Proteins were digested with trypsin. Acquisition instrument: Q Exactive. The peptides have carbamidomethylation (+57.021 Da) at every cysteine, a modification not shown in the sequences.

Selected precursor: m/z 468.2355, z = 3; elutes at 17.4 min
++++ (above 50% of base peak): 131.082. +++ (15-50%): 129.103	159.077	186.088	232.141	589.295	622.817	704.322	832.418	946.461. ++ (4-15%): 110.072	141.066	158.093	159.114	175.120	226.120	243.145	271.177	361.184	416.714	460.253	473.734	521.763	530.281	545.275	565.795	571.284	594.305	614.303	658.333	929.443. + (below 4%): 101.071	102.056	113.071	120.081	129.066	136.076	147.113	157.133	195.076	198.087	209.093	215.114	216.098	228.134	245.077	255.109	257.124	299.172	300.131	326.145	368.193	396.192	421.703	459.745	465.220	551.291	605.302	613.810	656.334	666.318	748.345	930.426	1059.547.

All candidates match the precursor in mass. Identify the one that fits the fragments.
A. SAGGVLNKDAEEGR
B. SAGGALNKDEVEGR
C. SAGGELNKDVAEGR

B, sequence SAGGALNKDEVEGR. Ion matches (b and y): 10 for A, 20 for B and 10 for C.

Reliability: near certain
Fragment matches: 131.082 = a2 | 704.322 = y6 | 159.077 = b2 | 946.461 = y8 | 622.817 = y12^2+ | 232.141 = y2 | 589.295 = y5 | 832.418 = y7 | 186.088 = internal-AGG | 460.253 = y4 | 361.184 = y3 | 175.120 = y1 | 473.734 = y8^2+ | 614.303 = y12-NH3^2+ | 594.305 = y11^2+ | 158.093 = y1-NH3 | 929.443 = y8-NH3 | 530.281 = y9^2+ | 416.714 = y7^2+ | 141.066 = b2-H2O | 571.284 = b7 | 658.333 = y13^2+ | 243.145 = internal-NK | 521.763 = b11^2+ | 565.795 = y10^2+ | 1059.547 = y9 | 465.220 = y8-NH3^2+ | 129.066 = internal-AG | 215.114 = y2-NH3 | 326.145 = b5-H2O | 299.172 = internal-ALN | 255.109 = b4-H2O | 102.056 = imm E | 198.087 = b3-H2O | 228.134 = internal-LN | 216.098 = b3 | 101.071 = internal-AG-CO | 257.124 = internal-AGGA | 613.810 = y12-H2O^2+ | 245.077 = internal-DE